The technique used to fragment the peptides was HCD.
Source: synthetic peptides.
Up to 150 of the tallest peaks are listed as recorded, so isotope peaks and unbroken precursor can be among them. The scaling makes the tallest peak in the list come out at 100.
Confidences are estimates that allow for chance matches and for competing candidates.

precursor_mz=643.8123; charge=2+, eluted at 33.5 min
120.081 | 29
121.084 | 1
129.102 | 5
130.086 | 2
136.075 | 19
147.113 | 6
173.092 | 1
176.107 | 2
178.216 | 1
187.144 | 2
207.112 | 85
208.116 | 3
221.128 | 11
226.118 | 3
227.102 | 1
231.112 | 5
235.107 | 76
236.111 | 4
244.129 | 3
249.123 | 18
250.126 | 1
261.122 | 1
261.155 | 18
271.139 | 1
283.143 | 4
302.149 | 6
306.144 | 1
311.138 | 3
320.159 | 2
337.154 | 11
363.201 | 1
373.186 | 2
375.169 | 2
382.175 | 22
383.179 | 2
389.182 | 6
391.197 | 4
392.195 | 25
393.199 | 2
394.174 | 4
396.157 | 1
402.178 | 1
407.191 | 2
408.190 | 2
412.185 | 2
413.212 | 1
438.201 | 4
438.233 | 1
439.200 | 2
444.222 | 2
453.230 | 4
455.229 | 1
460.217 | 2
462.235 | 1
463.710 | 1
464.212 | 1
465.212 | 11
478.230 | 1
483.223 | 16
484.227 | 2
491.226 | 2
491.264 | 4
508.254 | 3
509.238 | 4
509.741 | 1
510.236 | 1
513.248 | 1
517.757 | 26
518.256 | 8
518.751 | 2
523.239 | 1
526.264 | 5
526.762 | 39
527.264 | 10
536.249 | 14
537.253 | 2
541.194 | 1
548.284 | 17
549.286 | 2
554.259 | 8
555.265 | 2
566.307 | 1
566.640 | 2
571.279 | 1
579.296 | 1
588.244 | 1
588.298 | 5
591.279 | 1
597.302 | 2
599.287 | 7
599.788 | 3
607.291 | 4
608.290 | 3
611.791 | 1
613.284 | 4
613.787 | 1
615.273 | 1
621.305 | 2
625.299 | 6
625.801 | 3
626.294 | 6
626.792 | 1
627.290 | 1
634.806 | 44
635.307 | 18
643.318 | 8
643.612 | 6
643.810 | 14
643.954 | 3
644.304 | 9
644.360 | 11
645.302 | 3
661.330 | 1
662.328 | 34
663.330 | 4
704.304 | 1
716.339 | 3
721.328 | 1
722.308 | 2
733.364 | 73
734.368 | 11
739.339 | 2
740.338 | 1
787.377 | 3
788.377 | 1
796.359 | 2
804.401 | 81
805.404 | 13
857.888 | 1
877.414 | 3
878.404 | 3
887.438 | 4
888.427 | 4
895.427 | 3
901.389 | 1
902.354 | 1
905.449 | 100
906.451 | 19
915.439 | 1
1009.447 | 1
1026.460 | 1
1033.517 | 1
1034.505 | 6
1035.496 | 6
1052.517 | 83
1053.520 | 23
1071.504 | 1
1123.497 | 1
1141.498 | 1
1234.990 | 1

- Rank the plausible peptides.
  AYFTAANGVMNK (confidence 0.99)

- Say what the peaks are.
  y9 905.449, a2 207.112, y10 1052.517, y8 804.401, b2 235.107, y7 733.364, prec-H2O^2+ 634.806, y10^2+ 526.762, y6 662.328, imm F 120.081, y10-H2O^2+ 517.757, y3 392.195, y10 isotope 1053.520, b3 382.175, imm Y 136.075, y9 isotope 906.451, prec-H2O^2+ isotope 635.307, y2 261.155, internal FT 249.123, y5 548.284, b4 483.223, b5-H2O 536.249, prec^2+ 643.810, y8 isotope 805.404, y7 isotope 734.368, b4-H2O 465.212, internal FT-CO 221.128, y10^2+ isotope 527.264, y10-H2O^2+ isotope 518.256, b5 554.259, y11-H2O^2+ 599.287, internal FTA-H2O 302.149, y10-H2O 1034.505, y1 147.113, b6 625.299, y1-H2O 129.102, a5 526.264, internal FT-H2O 231.112, y4 491.264, y6 isotope 663.330, internal FTAA 391.197, b6-H2O 607.291, y9-NH3 888.427, b2 isotope 236.111, internal YF-CO 283.143, y9^2+ 453.230, internal YFT-H2O 394.174, y9-H2O 887.438, y2-NH3 244.129, b9 895.427, y11-H2O^2+ isotope 599.788, a2 isotope 208.116, b6-H2O isotope 608.290, y7-NH3 716.339, y8-NH3 787.377, internal YF 311.138, b9-NH3 878.404, b9-H2O 877.414, b5-H2O isotope 537.253, b7 739.339, y9-H2O^2+ 444.222, internal FTA 320.159, internal YFT 412.185, b4 isotope 484.227, y3 isotope 393.199, b3 isotope 383.179, y3-NH3 375.169, b5 isotope 555.265, b8 796.359, b7-NH3 722.308, y1-NH3 130.086, a6 597.302, y5 isotope 549.286, b10-NH3 1009.447, internal TA 173.092, a4 455.229, imm F isotope 121.084, b7-H2O 721.328, internal NGV 271.139, internal NGVM 402.178, internal FT isotope 250.126, b10 1026.460, b7 isotope 740.338, y8-NH3 isotope 788.377

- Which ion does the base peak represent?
  Ion: y9. m/z: 905.449. Corresponds to the last 9 residues (TAANGVMNK), charge 1+.

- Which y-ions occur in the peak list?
  y1, y2, y3, y4, y5, y6, y7, y8, y9 and y10.

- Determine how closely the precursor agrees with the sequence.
  Error in ppm: -1.9 (calculated m/z 643.8135).